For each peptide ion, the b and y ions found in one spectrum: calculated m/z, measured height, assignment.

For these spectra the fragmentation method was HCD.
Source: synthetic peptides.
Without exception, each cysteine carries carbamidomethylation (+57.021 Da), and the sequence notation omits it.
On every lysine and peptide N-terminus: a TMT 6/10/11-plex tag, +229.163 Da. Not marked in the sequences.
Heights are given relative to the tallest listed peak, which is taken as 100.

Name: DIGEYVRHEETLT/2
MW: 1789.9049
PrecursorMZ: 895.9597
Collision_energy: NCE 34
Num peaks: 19
233.150 3 y2
345.197 100 b1
458.281 19 b2
515.303 12 b3
531.793 15 b7++
600.322 7 b8++
644.345 34 b4
664.843 24 b9++
729.365 34 b10++
779.889 24 b11++
807.409 31 b5
836.431 20 b12++
885.442 5 y7
906.477 20 b6
984.511 5 y8
1062.578 3 b7
1147.574 10 y9
1333.638 14 y11
1446.722 24 y12

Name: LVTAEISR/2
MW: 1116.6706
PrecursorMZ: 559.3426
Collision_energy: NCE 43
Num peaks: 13
175.119 100 y1
262.151 17 y2
343.254 68 b1
375.235 39 y3
442.323 29 b2
504.278 4 y4
543.370 26 b3
575.315 7 y5
614.407 31 b4
676.362 11 y6
743.450 46 b5
775.431 15 y7
856.534 4 b6

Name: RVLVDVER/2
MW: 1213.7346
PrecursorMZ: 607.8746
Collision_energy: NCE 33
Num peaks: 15
175.119 81 y1
304.162 3 y2
386.271 13 b1
403.230 100 y3
406.763 29 b5++
456.297 2 b6++
518.257 2 y4
520.819 13 b7++
617.325 3 y5
697.492 3 b4
730.409 4 y6
812.519 78 b5
829.478 19 y7
911.588 3 b6
1040.630 33 b7

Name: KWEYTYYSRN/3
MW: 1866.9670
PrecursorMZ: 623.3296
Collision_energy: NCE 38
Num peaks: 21
133.061 16 y1
289.162 4 y2
294.218 42 b1++
376.194 6 y3
387.257 19 b2++
451.779 98 b3++
533.310 39 b4++
539.257 13 y4
583.834 100 b5++
587.428 14 b1
665.366 63 b6++
702.321 14 y5
746.897 22 b7++
790.414 23 b8++
803.368 19 y6
902.550 3 b3
966.432 15 y7
1065.613 3 b4
1095.474 9 y8
1166.661 4 b5
1281.553 14 y9

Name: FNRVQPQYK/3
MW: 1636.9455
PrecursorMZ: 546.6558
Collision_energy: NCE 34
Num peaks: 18
324.195 26 b3++
373.729 10 b4++
376.276 52 y1
377.239 16 b1
382.729 48 y4++
437.758 45 b5++
486.285 6 b6++
491.282 6 b2
539.339 77 y2
550.314 35 b7++
631.364 35 y8++
631.846 19 b8++
667.398 19 y3
746.451 6 b4
764.450 100 y4
874.510 23 b5
892.509 3 y5
991.577 6 y6

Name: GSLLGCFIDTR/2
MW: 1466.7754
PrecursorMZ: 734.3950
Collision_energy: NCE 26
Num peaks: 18
175.119 7 y1
276.167 100 y2
287.192 1 b1
374.224 2 b2
391.194 2 y3
487.308 5 b3
504.278 2 y4
600.392 7 b4
657.413 2 b5
817.444 4 b6
868.398 4 y7
964.512 5 b7
981.482 3 y8
1077.596 5 b8
1094.566 1 y9
1181.598 2 y10
1192.623 83 b9
1293.671 4 b10

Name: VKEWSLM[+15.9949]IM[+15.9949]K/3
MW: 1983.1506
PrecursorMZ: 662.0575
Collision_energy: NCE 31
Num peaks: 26
262.159 2 y2++
318.701 6 y3++
329.239 10 b1
343.752 9 b2++
376.276 29 y1
392.219 12 y4++
408.273 54 b3++
448.761 5 y5++
501.313 43 b4++
523.311 38 y2
544.829 69 b5++
601.371 100 b6++
636.395 42 y3
674.889 82 b7++
731.431 38 b8++
783.431 14 y4
804.948 8 b9++
815.539 7 b3
828.467 9 y9++
896.515 6 y5
983.547 8 y6
1001.618 8 b4
1088.651 13 b5
1169.626 5 y7
1201.734 11 b6
1348.770 3 b7

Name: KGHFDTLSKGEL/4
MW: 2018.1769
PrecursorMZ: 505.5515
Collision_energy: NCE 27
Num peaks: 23
132.102 18 y1
261.145 2 y2
261.174 1 b3+++
318.166 3 y3
348.539 53 b5+++
381.732 4 y5++
382.222 62 b6+++
391.258 20 b3++
419.917 17 b7+++
438.274 2 y6++
448.927 15 b8+++
464.792 6 b4++
522.306 42 b5++
568.013 64 b9+++
572.829 100 b6++
587.021 47 b10+++
629.371 25 b7++
630.035 95 b11+++
672.887 2 b8++
675.424 16 y4
762.456 56 y5
875.540 3 y6
976.588 2 y7

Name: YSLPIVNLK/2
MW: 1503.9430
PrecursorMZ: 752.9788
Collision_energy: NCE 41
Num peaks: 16
376.276 44 y1
393.234 48 b1
480.266 100 b2
489.360 22 y2
593.350 55 b3
603.403 33 y3
690.402 10 b4
702.471 23 y4
803.486 17 b5
815.555 4 y5
902.555 7 b6
912.608 33 y6
1016.598 5 b7
1025.692 3 y7
1112.724 4 y8
1129.682 2 b8

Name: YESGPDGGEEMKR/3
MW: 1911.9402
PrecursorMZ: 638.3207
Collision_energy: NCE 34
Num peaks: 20
175.119 13 y1
332.212 8 y3++
393.234 8 b1
396.734 14 y4++
518.276 100 y7++
522.276 11 b2
609.308 5 b3
624.316 9 y9++
652.827 6 y10++
663.417 1 y3
666.330 9 b4
696.343 14 y11++
760.864 8 y12++
869.922 8 b12++
878.409 65 b6
935.431 1 b7
992.452 2 b8
1035.545 2 y7
1121.495 3 b9
1250.537 1 b10

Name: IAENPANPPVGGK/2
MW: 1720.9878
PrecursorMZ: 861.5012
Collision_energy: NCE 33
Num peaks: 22
343.254 17 b1
376.276 5 y1
392.250 6 y6++
414.291 13 b2
433.297 5 y2
490.319 17 y3
543.334 22 b3
589.387 2 y4
657.377 40 b4
686.440 15 y5
754.430 5 b5
783.493 100 y6
825.467 12 b6
897.536 11 y7
939.510 44 b7
968.573 3 y8
1036.562 2 b8
1065.625 18 y9
1179.668 4 y10
1232.684 2 b10
1308.711 2 y11
1379.748 3 y12